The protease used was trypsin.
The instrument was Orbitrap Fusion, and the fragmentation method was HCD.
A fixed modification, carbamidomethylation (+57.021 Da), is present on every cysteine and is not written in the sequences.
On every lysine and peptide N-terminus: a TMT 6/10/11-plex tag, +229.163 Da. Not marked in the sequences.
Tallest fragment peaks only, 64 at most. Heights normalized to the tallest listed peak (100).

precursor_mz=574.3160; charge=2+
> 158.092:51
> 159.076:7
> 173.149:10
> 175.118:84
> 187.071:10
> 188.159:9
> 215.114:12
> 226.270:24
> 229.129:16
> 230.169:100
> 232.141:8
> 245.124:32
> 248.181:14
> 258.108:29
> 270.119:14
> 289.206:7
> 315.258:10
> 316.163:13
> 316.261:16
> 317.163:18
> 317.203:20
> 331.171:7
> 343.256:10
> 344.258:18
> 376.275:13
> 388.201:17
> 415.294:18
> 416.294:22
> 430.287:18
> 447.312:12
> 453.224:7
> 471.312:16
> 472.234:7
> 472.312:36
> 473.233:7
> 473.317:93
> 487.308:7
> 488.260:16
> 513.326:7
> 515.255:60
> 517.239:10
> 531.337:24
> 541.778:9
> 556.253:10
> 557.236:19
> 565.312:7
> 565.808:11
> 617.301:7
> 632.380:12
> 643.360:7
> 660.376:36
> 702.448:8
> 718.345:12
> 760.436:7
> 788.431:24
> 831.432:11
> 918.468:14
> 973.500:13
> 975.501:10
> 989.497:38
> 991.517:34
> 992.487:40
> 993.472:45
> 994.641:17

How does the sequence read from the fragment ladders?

Neutral precursor mass: 1146.617 Da, from m/z 574.3160 at charge 2+.

The y series goes from the C-terminus, and its starting value is water plus a proton (19.018):
y1 175.118: +156.100 = R
y2 232.141: +57.023 = G
y4 488.260: +256.119 = maybe Q + Q
y5 617.301: +129.041 = E
y6 718.345: +101.044 = T
y7 831.432: +113.087 = L/I
Whole peptide (MH+) minus the last y ion: 316.19 = S with the terminal +229.16

b series, read from the N-terminus, starting from a proton (1.007):
b1 317.203: +316.196 = S with the terminal +229.16
b2 430.287: +113.084 = L/I
b3 531.337: +101.050 = T
b4 660.376: +129.039 = E
b5 788.431: +128.055 = Q
b7 973.500: +185.069 = a gap that could be A + N, or G + Q
From the final b ion to the full peptide (MH+, water subtracted): 156.11 = R

b 788.431 plus y 232.141 differs from the neutral mass plus two protons by 128.06 = Q

Peptide match SLTEQQGR; calc. mass 1146.620 Da. These steps cannot tell L from I.

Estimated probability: 99%
Interpreted peaks: 230.17 whole tag | 175.12 y1 | 158.09 y1-NH3 | 660.38 b4 | 788.43 b5 | 531.34 b3 | 317.20 b1 | 430.29 b2 | 488.26 y4 | 973.50 b7 | 215.11 y2-NH3 | 718.35 y6 | 632.38 a4 | 565.81 parent-NH3^2 | 831.43 y7 | 232.14 y2 | 289.21 a1 | 513.33 b3-H2O | 760.44 a5 | 617.30 y5 | 565.31 parent-H2O^2